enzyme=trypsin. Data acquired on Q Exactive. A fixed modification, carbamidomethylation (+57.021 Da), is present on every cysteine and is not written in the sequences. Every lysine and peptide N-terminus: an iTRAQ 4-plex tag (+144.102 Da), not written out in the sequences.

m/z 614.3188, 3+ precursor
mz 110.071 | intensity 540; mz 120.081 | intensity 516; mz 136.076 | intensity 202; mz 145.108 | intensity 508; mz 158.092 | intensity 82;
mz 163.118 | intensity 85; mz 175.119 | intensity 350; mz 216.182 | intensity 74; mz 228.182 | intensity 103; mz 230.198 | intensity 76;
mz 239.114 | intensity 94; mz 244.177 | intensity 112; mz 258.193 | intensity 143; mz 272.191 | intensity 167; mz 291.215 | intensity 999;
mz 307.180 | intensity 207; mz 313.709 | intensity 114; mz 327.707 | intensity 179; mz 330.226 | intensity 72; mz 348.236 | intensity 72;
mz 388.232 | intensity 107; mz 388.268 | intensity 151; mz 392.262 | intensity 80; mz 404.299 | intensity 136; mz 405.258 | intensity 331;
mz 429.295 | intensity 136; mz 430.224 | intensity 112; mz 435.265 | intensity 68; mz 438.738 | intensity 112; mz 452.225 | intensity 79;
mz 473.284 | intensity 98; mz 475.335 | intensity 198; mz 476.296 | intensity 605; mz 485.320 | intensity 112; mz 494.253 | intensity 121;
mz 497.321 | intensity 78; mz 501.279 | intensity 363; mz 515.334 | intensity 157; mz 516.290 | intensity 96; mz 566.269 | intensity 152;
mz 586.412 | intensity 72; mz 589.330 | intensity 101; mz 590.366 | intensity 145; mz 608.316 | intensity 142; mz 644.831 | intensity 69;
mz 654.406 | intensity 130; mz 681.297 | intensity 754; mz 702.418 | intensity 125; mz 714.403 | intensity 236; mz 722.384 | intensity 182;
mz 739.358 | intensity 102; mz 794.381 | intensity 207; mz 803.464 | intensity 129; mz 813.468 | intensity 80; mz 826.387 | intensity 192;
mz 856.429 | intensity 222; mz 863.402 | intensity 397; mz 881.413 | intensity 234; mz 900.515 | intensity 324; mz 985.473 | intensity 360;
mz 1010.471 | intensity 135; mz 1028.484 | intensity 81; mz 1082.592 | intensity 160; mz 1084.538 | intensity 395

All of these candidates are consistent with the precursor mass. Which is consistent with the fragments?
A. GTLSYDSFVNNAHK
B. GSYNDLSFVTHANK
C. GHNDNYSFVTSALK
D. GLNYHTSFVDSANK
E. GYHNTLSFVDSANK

B, sequence GSYNDLSFVTHANK. Matched b and y ions per candidate: 2 for A, 12 for B, 3 for C, 3 for D and 3 for E.

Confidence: 99%
Identified fragments: 110.071 = immonium H, 120.081 = immonium F, 136.076 = immonium Y, 145.108 = tag ion, 239.114 = internal TH, 291.215 = y1+, 307.180 = y4++, 388.232 = y2-NH3+, 405.258 = y2+, 452.225 = b3+, 476.296 = y3+, 566.269 = b4+, 608.316 = p-H2O+++, 681.297 = b5+, 714.403 = y5+, 794.381 = b6+, 813.468 = y6+, 863.402 = b7-H2O+, 881.413 = b7+, 1010.471 = b8-H2O+, 1028.484 = b8+